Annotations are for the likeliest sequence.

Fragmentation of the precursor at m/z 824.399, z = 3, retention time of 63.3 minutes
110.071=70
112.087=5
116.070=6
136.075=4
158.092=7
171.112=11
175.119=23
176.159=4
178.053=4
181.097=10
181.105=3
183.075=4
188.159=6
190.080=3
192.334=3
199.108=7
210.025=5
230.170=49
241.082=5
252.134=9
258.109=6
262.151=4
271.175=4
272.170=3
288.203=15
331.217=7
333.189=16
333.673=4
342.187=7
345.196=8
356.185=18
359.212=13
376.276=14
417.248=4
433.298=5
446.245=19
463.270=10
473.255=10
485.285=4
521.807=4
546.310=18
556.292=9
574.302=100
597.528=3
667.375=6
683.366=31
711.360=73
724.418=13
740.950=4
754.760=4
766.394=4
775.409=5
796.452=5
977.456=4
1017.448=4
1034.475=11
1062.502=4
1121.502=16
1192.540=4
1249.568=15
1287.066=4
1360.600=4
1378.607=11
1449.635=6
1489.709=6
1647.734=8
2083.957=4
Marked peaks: {"175.119": "y_1", "288.203": "y_2", "417.248": "y_3", "977.456": "y_8", "1034.475": "y_9", "1121.502": "y_10", "1192.540": "y_11", "1249.568": "y_12", "1378.607": "y_13", "1449.635": "y_14", "1647.734": "y_16", "359.212": "b_1", "446.245": "b_2", "574.302": "b_3", "711.360": "b_4", "356.185": "b_4++", "158.092": "y_1-NH3", "271.175": "y_2-NH3", "1017.448": "y_9-NH3", "1360.600": "y_13-H2O", "556.292": "b_3-H2O", "331.217": "a_1", "546.310": "a_3", "683.366": "a_4", "171.112": "int. PT-CO", "181.097": "int. PT-H2O", "199.108": "int. PT", "258.109": "int. AEG", "110.071": "immonium H", "112.087": "immonium R-NH3", "230.170": "cleaved tag"}
Proposed peptide: (tmt)-ESQHIPTAEGASGSNTEEEIR
Estimated confidence: very strong, 99%
Alternatives: -
Modified residues: a TMT 6/10/11-plex tag on the N-terminus
Elemental formula: C98[13C]4H164N29[15N]O41
Monoisotopic mass: 2470.1775 Da
Bonds covered: 15 of 20
Protein: KN motif and ankyrin repeat domain-containing protein 2 (KANK2, Q63ZY3)
Protein's organism: Homo sapiens
Order not fixed by the main ion series: P6-T7, S14-E18

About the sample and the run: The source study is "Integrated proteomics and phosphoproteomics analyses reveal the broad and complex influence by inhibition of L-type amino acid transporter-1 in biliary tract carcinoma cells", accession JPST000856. The specimen is from Homo sapiens. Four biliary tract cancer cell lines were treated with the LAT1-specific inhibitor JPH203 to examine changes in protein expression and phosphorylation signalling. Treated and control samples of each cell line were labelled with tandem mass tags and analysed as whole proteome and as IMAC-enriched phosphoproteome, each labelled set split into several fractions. Recorded for this sample: strain: KKU-213; material: biliary tract cancer cells; extract: whole proteome. Digestion protease: trypsin. Tandem mass spectra were obtained on Q Exactive.